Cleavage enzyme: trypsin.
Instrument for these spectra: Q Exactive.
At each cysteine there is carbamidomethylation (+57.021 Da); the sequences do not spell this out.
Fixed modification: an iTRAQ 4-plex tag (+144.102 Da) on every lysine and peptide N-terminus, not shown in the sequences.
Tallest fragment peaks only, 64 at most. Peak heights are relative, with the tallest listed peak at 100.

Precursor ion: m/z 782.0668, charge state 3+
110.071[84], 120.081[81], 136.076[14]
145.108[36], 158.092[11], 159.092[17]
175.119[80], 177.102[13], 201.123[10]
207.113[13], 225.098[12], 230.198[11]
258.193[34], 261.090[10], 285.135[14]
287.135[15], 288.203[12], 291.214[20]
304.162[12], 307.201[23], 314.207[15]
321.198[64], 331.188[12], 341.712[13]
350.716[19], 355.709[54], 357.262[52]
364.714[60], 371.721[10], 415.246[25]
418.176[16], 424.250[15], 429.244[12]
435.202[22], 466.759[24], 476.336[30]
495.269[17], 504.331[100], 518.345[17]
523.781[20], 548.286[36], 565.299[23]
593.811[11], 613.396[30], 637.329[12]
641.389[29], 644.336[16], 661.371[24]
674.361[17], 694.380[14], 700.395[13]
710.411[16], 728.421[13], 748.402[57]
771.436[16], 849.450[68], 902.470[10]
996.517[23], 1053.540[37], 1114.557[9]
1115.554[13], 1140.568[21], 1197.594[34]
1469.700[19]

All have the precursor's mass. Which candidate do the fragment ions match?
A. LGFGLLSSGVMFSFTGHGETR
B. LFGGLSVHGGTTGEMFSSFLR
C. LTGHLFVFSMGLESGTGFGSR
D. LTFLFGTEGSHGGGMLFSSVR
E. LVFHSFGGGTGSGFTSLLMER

Candidate E.

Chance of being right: 99%
Fragment assignments: immonium H 110.07, immonium F 120.08, cleaved tag 145.11, y1-NH3+ 158.09, y1+ 175.12, int. SL 201.12, int. HS 225.10, a1+ 230.20, b1+ 258.19, int. ME 261.09, int. FH 285.14, y2-NH3+ 287.14, y2+ 304.16, int. SLL 314.21, b4++ 321.20, y5++ 331.19, b5-H2O++ 355.71, b2+ 357.26, b5++ 364.71, y3-NH3+ 418.18, b6-H2O++ 429.24, y3+ 435.20, b7++ 466.76, a3+ 476.34, b8++ 495.27, b3+ 504.33, b9++ 523.78, y4+ 548.29, b10-H2O++ 565.30, b11-H2O++ 593.81, a4+ 613.40, b12-H2O++ 637.33, b4+ 641.39, y5+ 661.37, b5-H2O+ 710.41, b5+ 728.42, y6+ 748.40, y7+ 849.45, y8+ 996.52, y9+ 1053.54, y10+ 1140.57, y11+ 1197.59, y15+ 1469.70